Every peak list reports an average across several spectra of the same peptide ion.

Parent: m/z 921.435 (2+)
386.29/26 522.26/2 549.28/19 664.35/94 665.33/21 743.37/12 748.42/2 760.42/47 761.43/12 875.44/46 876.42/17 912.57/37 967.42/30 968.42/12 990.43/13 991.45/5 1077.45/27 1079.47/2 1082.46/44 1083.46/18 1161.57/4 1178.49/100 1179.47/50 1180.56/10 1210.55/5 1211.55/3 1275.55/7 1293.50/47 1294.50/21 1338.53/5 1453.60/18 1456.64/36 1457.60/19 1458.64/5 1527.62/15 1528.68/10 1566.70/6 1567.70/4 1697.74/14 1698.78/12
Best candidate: (+144.10)-GLAYDTSDDQQDITR (almost certain)
Mods: an iTRAQ 4-plex tag on the N-terminus; Elemental formula: C73[13C]3H120N21[15N]O31; Calculated mass: 1840.8561 Da; Backbone bonds with an ion: 12 of 14; Protein match: Ribulose bisphosphate carboxylase/oxygenase activase, chloroplastic (RCA, P10896); Protein positions: 73-87; Residues whose order the peaks leave open: G1-L2, T14-R15
Fragment ions: 386.29 is b3 | 549.28 is b4 | 664.35 is b5 | 665.33 is b5 isotope | 743.37 is y6-NH3 | 748.42 is b6-NH3 | 760.42 is y6 | 761.43 is y6 isotope | 875.44 is y7 | 876.42 is y7 isotope | 912.57 is p-H2O++ | 967.42 is b8 | 968.42 is b8 isotope | 990.43 is y8 | 991.45 is y8 isotope | 1077.45 is y9 | 1082.46 is b9 | 1083.46 is b9 isotope | 1161.57 is y10-NH3 | 1178.49 is y10 | 1179.47 is y10 isotope | 1210.55 is b10 | 1211.55 is b10 isotope | 1275.55 is y11-H2O | 1293.50 is y11 | 1294.50 is y11 isotope | 1338.53 is b11 | 1453.60 is b12 | 1456.64 is y12 | 1457.60 is y12 isotope | 1527.62 is y13 | 1528.68 is y13 isotope | 1566.70 is b13 | 1567.70 is b13 isotope

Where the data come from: The sample comes from Arabidopsis thaliana. The experiment used CID for fragmentation. Fragment m/z values are accurate only to about 0.5.